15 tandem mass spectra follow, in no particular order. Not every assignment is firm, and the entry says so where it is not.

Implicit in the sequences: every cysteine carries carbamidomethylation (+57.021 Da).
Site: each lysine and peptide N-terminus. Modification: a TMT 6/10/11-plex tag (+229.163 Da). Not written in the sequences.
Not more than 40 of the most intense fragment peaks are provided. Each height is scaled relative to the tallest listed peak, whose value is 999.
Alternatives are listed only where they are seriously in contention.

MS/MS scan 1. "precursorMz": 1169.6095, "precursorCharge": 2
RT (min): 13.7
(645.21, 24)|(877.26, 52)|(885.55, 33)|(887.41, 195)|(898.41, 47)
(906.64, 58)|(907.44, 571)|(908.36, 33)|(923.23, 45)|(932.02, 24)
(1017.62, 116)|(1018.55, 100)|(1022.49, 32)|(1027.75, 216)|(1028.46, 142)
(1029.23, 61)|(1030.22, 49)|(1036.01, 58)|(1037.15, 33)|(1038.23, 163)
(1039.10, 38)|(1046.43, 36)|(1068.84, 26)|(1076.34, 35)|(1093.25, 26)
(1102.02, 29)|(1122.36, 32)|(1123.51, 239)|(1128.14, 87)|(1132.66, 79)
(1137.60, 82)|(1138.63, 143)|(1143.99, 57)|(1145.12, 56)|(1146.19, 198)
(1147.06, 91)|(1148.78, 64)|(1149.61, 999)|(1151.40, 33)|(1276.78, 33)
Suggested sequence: unknown

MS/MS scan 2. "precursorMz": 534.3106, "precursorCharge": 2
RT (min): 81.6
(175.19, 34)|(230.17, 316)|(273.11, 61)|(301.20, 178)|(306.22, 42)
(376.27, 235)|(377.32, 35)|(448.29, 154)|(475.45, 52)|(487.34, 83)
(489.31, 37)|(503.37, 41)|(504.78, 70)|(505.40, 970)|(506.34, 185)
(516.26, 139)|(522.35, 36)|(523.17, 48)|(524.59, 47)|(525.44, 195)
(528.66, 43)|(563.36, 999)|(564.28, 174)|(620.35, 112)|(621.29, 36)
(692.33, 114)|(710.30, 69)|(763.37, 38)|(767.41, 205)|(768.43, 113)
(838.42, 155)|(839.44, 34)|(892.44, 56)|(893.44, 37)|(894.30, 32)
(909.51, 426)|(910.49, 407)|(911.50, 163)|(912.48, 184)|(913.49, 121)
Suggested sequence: none found

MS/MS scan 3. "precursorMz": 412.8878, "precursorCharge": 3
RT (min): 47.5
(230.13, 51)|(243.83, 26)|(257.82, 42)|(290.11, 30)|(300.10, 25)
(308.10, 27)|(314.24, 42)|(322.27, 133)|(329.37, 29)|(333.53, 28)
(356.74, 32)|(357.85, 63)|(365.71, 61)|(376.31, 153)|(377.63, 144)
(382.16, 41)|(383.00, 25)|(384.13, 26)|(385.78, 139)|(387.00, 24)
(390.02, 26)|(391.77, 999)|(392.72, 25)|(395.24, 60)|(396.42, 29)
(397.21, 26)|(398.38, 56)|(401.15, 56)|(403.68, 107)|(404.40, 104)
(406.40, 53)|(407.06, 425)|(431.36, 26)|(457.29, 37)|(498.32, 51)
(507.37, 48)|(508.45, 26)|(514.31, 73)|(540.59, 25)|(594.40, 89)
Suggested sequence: unassigned

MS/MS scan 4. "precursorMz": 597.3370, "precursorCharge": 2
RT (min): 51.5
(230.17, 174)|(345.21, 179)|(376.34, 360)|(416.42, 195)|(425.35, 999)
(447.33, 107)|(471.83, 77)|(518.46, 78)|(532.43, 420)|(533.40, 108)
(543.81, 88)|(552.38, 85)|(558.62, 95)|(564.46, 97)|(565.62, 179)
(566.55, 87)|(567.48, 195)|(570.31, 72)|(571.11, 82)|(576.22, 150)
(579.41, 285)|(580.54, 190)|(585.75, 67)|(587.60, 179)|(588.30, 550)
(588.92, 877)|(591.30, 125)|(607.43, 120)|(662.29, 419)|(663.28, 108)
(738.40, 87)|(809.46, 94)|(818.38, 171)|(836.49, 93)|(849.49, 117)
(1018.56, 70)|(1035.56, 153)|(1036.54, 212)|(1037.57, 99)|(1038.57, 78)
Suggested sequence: no confident match

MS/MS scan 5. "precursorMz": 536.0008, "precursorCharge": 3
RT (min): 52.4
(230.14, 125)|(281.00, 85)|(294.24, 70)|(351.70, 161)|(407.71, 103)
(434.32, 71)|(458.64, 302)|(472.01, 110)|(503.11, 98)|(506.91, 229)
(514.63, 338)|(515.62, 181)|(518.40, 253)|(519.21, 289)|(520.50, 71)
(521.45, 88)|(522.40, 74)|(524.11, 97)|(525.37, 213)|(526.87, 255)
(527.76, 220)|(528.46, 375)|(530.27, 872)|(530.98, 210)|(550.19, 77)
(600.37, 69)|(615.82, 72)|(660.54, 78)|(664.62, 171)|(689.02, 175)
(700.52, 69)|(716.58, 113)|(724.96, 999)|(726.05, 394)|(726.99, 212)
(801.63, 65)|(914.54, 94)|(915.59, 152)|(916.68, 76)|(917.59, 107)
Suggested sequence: KINQNSSK
Confidence: likely, 80%
Ion assignments:
(230.14, 125) (?)|(281.00, 85) (?)|(294.24, 70) (b1 2+)|(351.70, 161) (?)|(407.71, 103) (b3 2+)
(434.32, 71) (?)|(458.64, 302) (?)|(472.01, 110) (b4 2+)|(503.11, 98) (?)|(506.91, 229) (?)
(514.63, 338) (?)|(515.62, 181) (?)|(518.40, 253) (?)|(519.21, 289) (?)|(520.50, 71) (?)
(521.45, 88) (?)|(522.40, 74) (?)|(524.11, 97) (?)|(525.37, 213) (?)|(526.87, 255) (?)
(527.76, 220) (?)|(528.46, 375) (?)|(530.27, 872) (prec-H2O 3+)|(530.98, 210) (?)|(550.19, 77) (y3)
(600.37, 69) (?)|(615.82, 72) (b7 2+)|(660.54, 78) (?)|(664.62, 171) (y4)|(689.02, 175) (?)
(700.52, 69) (b2)|(716.58, 113) (?)|(724.96, 999) (?)|(726.05, 394) (?)|(726.99, 212) (?)
(801.63, 65) (?)|(914.54, 94) (?)|(915.59, 152) (?)|(916.68, 76) (?)|(917.59, 107) (?)

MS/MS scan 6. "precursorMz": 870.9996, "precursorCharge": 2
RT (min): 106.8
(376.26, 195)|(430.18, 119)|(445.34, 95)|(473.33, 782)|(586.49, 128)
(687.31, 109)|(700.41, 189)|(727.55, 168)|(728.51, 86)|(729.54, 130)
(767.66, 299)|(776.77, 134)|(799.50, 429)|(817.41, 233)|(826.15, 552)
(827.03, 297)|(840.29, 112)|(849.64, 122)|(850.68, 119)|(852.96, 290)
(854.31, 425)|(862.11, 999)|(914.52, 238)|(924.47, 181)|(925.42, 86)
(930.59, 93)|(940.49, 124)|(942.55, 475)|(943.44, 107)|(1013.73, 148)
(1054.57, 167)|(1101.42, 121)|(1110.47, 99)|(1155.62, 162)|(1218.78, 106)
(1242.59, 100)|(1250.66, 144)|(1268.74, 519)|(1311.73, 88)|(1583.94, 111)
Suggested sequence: unassigned

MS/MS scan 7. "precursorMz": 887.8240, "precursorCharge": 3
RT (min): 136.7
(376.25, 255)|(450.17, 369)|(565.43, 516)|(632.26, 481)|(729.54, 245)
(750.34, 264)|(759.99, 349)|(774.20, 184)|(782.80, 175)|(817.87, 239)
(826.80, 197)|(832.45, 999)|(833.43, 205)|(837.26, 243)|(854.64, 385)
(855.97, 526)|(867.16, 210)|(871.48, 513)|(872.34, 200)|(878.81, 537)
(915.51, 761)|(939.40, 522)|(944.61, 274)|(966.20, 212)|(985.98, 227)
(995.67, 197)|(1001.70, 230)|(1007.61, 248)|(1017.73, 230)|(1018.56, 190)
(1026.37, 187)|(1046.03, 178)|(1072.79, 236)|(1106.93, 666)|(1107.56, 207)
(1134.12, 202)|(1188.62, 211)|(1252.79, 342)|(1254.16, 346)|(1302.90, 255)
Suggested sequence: no peptide assigned

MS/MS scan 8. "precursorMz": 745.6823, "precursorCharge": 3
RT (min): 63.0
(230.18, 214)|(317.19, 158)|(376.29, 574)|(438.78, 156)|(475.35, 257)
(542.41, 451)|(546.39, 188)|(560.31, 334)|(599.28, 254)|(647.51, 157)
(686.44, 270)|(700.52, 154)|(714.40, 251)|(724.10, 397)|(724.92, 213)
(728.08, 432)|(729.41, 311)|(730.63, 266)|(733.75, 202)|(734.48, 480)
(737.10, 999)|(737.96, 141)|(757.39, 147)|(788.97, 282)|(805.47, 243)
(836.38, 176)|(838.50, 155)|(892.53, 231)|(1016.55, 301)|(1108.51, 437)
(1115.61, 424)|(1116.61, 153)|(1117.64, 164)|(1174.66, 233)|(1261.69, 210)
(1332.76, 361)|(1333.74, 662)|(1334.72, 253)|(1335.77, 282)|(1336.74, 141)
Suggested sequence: unidentified

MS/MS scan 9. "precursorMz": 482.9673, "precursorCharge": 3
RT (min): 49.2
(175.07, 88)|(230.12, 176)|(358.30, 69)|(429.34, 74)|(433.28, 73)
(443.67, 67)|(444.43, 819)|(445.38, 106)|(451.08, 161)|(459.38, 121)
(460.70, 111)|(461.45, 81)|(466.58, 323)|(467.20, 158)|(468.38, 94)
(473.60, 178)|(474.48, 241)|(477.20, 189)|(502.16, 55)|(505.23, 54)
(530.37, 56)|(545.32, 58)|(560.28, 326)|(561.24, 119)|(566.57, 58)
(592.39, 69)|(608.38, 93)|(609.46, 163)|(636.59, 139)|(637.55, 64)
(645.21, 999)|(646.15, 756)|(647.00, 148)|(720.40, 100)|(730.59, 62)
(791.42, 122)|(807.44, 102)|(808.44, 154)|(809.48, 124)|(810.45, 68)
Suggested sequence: SQDKGPK
Confidence: toss-up, 55%
Ion assignments:
(175.07, 88) (?)|(230.12, 176) (?)|(358.30, 69) (y1-H2O)|(429.34, 74) (?)|(433.28, 73) (?)
(443.67, 67) (?)|(444.43, 819) (y4 2+)|(445.38, 106) (?)|(451.08, 161) (?)|(459.38, 121) (b4 2+)
(460.70, 111) (?)|(461.45, 81) (?)|(466.58, 323) (?)|(467.20, 158) (?)|(468.38, 94) (?)
(473.60, 178) (y2)|(474.48, 241) (?)|(477.20, 189) (prec-H2O 3+)|(502.16, 55) (y5 2+)|(505.23, 54) (?)
(530.37, 56) (y3)|(545.32, 58) (?)|(560.28, 326) (b3)|(561.24, 119) (b3 isotope)|(566.57, 58) (?)
(592.39, 69) (?)|(608.38, 93) (?)|(609.46, 163) (?)|(636.59, 139) (?)|(637.55, 64) (?)
(645.21, 999) (?)|(646.15, 756) (?)|(647.00, 148) (?)|(720.40, 100) (?)|(730.59, 62) (?)
(791.42, 122) (?)|(807.44, 102) (?)|(808.44, 154) (?)|(809.48, 124) (?)|(810.45, 68) (?)

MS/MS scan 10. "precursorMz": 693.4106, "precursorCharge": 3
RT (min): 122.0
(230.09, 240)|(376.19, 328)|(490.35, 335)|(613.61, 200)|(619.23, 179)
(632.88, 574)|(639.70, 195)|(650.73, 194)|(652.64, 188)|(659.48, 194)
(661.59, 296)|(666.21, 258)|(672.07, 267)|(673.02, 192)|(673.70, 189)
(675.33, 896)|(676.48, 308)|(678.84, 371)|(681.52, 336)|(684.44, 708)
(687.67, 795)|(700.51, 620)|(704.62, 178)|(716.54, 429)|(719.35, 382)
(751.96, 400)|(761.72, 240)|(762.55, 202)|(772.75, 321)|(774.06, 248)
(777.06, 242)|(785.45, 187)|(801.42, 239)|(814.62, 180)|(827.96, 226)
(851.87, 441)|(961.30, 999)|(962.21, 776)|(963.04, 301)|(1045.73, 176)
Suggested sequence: SVTRPAFLYNPLNK
Confidence: toss-up, 60%
Ion assignments:
(230.09, 240) (?)|(376.19, 328) (y1)|(490.35, 335) (y2)|(613.61, 200) (?)|(619.23, 179) (y8 2+)
(632.88, 574) (b9 2+)|(639.70, 195) (?)|(650.73, 194) (?)|(652.64, 188) (?)|(659.48, 194) (?)
(661.59, 296) (?)|(666.21, 258) (?)|(672.07, 267) (?)|(673.02, 192) (?)|(673.70, 189) (?)
(675.33, 896) (?)|(676.48, 308) (?)|(678.84, 371) (?)|(681.52, 336) (?)|(684.44, 708) (?)
(687.67, 795) (prec-H2O 3+)|(700.51, 620) (y4)|(704.62, 178) (?)|(716.54, 429) (?)|(719.35, 382) (?)
(751.96, 400) (?)|(761.72, 240) (?)|(762.55, 202) (?)|(772.75, 321) (?)|(774.06, 248) (?)
(777.06, 242) (?)|(785.45, 187) (?)|(801.42, 239) (?)|(814.62, 180) (y5)|(827.96, 226) (?)
(851.87, 441) (b13 2+)|(961.30, 999) (?)|(962.21, 776) (?)|(963.04, 301) (?)|(1045.73, 176) (?)

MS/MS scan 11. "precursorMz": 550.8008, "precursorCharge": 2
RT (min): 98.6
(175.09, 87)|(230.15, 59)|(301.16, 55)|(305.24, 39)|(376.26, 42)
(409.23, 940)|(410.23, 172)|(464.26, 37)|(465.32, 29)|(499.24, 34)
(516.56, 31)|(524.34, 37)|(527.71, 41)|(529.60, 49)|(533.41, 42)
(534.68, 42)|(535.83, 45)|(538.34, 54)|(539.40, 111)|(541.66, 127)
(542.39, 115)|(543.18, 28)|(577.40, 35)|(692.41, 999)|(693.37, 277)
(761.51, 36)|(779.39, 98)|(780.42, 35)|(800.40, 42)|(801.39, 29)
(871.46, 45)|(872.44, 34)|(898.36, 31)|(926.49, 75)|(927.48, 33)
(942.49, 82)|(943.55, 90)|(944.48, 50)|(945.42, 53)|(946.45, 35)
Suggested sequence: AYIDSFR
Confidence: very likely, 85%
Protein: Aspartate--tRNA ligase, cytoplasmic (DARS1, P14868)
Order taken from the database: none
Ion assignments:
(175.09, 87) (y1)|(230.15, 59) (?)|(301.16, 55) (b1)|(305.24, 39) (y2-NH3)|(376.26, 42) (?)
(409.23, 940) (y3)|(410.23, 172) (y3 isotope)|(464.26, 37) (b2)|(465.32, 29) (?)|(499.24, 34) (?)
(516.56, 31) (?)|(524.34, 37) (y4)|(527.71, 41) (?)|(529.60, 49) (?)|(533.41, 42) (?)
(534.68, 42) (?)|(535.83, 45) (?)|(538.34, 54) (?)|(539.40, 111) (?)|(541.66, 127) (prec-H2O 2+)
(542.39, 115) (?)|(543.18, 28) (?)|(577.40, 35) (b3)|(692.41, 999) (b4)|(693.37, 277) (b4 isotope)
(761.51, 36) (b5-H2O)|(779.39, 98) (b5)|(780.42, 35) (b5 isotope)|(800.40, 42) (y6)|(801.39, 29) (?)
(871.46, 45) (?)|(872.44, 34) (?)|(898.36, 31) (?)|(926.49, 75) (b6)|(927.48, 33) (b6 isotope)
(942.49, 82) (?)|(943.55, 90) (?)|(944.48, 50) (?)|(945.42, 53) (?)|(946.45, 35) (?)

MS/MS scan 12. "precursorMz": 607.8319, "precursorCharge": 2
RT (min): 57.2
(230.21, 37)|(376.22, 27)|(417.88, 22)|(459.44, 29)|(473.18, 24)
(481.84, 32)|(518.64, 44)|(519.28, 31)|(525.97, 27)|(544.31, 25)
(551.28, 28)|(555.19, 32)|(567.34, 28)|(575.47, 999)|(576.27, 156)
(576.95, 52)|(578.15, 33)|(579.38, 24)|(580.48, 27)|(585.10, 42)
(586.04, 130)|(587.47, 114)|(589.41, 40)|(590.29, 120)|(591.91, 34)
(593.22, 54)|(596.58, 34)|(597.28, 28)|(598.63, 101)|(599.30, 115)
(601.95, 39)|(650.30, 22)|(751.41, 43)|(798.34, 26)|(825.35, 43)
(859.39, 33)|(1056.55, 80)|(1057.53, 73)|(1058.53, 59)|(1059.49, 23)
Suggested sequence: no reliable match

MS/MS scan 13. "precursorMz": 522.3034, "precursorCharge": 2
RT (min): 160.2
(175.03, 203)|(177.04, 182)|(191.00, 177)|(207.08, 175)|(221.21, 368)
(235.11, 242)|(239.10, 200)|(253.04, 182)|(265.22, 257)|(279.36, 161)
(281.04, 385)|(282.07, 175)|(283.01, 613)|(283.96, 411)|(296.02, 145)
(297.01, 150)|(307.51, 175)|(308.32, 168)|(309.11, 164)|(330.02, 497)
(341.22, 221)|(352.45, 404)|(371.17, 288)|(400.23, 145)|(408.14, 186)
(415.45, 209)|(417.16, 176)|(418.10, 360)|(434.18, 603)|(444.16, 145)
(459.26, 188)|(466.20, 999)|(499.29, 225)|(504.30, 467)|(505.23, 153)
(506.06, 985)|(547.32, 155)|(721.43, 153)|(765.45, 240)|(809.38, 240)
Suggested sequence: unassigned

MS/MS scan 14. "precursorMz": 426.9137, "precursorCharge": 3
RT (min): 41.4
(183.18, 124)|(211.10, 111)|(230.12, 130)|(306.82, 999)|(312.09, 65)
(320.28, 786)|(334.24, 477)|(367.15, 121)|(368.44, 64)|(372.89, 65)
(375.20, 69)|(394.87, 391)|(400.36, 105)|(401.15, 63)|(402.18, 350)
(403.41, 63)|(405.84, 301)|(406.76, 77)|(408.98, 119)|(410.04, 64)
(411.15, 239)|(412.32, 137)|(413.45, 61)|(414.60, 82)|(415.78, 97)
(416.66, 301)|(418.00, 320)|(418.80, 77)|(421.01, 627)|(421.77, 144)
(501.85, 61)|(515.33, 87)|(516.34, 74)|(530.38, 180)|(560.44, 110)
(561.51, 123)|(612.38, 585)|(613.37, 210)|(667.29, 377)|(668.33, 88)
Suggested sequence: HYHPIVQR
Confidence: likely, 70%
Ion assignments:
(183.18, 124) (?)|(211.10, 111) (?)|(230.12, 130) (?)|(306.82, 999) (y5 2+)|(312.09, 65) (?)
(320.28, 786) (?)|(334.24, 477) (b3 2+)|(367.15, 121) (b1)|(368.44, 64) (?)|(372.89, 65) (?)
(375.20, 69) (y6 2+)|(394.87, 391) (?)|(400.36, 105) (?)|(401.15, 63) (?)|(402.18, 350) (y3)
(403.41, 63) (?)|(405.84, 301) (?)|(406.76, 77) (?)|(408.98, 119) (?)|(410.04, 64) (?)
(411.15, 239) (?)|(412.32, 137) (?)|(413.45, 61) (?)|(414.60, 82) (?)|(415.78, 97) (?)
(416.66, 301) (?)|(418.00, 320) (?)|(418.80, 77) (?)|(421.01, 627) (prec-H2O 3+)|(421.77, 144) (?)
(501.85, 61) (?)|(515.33, 87) (y4)|(516.34, 74) (?)|(530.38, 180) (b2)|(560.44, 110) (?)
(561.51, 123) (?)|(612.38, 585) (y5)|(613.37, 210) (y5 isotope)|(667.29, 377) (b3)|(668.33, 88) (b3 isotope)

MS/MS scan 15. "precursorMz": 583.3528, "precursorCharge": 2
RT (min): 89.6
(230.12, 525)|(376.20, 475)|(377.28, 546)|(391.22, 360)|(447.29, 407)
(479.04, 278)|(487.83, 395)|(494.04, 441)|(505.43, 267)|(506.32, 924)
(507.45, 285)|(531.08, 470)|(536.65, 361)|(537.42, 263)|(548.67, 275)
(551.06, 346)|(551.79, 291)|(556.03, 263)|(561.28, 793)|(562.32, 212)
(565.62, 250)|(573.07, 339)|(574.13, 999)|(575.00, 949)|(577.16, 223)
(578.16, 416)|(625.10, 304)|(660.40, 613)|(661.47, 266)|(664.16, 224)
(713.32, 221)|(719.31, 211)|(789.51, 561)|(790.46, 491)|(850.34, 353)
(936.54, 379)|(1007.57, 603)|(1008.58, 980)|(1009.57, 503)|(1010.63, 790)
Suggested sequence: unknown

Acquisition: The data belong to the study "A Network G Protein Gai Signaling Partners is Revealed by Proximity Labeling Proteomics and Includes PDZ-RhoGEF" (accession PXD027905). Biological source: Homo sapiens. The proteins underwent trypsin digestion. Instrument = Orbitrap Fusion; fragmentation = CID. Fragment tolerance: 0.5 m/z.